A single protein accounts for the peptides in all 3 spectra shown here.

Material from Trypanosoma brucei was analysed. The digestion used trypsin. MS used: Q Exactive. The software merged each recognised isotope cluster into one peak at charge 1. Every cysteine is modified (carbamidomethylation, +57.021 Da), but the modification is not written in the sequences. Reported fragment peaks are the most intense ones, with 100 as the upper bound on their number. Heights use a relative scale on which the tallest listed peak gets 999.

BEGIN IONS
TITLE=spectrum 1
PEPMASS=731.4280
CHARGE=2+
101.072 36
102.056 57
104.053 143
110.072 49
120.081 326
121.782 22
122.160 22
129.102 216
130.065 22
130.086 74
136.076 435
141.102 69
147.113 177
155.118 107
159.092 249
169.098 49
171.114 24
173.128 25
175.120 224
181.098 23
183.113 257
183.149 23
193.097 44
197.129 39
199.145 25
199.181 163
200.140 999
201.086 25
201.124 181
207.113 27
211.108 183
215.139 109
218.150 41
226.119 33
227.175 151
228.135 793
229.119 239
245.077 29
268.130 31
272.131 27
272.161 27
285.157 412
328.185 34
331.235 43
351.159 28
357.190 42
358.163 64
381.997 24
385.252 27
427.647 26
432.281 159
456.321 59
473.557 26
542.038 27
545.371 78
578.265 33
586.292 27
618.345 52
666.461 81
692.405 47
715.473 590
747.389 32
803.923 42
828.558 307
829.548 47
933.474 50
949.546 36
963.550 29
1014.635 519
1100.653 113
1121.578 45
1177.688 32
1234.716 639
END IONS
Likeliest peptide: NLGYWLGLLTLAK, 99%
Peak identities: 200.14 is a2+, 228.14 is b2+, 1234.72 is y11+, 715.47 is y7+, 1014.64 is y9+, 136.08 is Imm-Y, 285.16 is b3+, 828.56 is y8+, 159.09 is Imm-W, 129.10 is y1-H2O+, 211.11 is b2-NH3+, 201.12 is y2-NH3+, 147.11 is y1+, 199.18 is internal LL-CO, 432.28 is y4+, 227.18 is internal LL, 215.14 is internal LT, 545.37 is y5+, 130.09 is y1-NH3+, 331.24 is y3+, 357.19 is internal WLG, 218.15 is y2+, 197.13 is internal LT-H2O, 747.39 is b6+, 1177.69 is y10+, 268.13 is b3-NH3+, 171.11 is internal LG

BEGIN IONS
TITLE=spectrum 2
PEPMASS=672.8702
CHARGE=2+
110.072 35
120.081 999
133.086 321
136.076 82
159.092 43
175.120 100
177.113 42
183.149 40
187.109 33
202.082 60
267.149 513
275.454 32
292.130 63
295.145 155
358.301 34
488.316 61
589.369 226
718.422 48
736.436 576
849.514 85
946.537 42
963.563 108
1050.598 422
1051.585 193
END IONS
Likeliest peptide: FFSNLFTTLVR, 99%
Peak identities: 120.08 is Imm-F, 736.44 is y6+, 267.15 is a2+, 1050.60 is y9+, 589.37 is y5+, 295.15 is b2+, 963.56 is y8+, 175.12 is y1+, 849.51 is y7+, 488.32 is y4+, 202.08 is internal SN, 718.42 is y6-H2O+, 946.54 is y8-NH3+

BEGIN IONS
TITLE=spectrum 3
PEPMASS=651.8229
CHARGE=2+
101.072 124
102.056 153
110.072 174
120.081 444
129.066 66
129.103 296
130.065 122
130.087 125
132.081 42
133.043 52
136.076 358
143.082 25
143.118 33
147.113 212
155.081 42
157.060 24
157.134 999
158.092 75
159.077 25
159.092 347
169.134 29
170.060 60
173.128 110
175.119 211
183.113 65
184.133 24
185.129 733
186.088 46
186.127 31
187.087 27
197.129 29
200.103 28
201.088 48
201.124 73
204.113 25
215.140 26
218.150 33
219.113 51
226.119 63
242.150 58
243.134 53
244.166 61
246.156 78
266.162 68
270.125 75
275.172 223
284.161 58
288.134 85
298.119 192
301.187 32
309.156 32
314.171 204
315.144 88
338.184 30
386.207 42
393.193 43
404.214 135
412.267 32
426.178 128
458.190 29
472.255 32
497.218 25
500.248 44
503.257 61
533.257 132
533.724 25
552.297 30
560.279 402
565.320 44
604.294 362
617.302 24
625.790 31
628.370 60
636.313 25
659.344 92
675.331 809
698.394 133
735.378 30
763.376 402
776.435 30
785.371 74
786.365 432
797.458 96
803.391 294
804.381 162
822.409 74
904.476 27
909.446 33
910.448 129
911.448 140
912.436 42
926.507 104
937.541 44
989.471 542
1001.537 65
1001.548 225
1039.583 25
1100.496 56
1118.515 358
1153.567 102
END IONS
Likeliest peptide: ALEWQAAEEGAK, 99%
Peak identities: 157.13 is a2+, 675.33 is y7+, 185.13 is b2+, 989.47 is y9+, 786.37 is y8-NH3+, 604.29 is y6+, 1118.52 is y10+, 159.09 is Imm-W, 129.10 is y1-H2O+, 803.39 is y8+, 275.17 is y3+, 147.11 is y1+, 314.17 is b3+, 102.06 is Imm-E, 404.21 is y4+, 533.26 is y5+, 130.09 is y1-NH3+, 101.07 is Imm-Q, 315.14 is internal WQ, 201.12 is y2-NH3+, 129.07 is internal GA, 1100.50 is y10-H2O+, 243.13 is internal LE, 201.09 is internal AE, 500.25 is b4+, 393.19 is y8-H2O++, 386.21 is y4-H2O+, 218.15 is y2+, 472.26 is a4+, 200.10 is internal QA, 215.14 is internal LE-CO, 143.08 is internal AA

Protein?
NOT1 (Tb10.70.6450, Q38C90).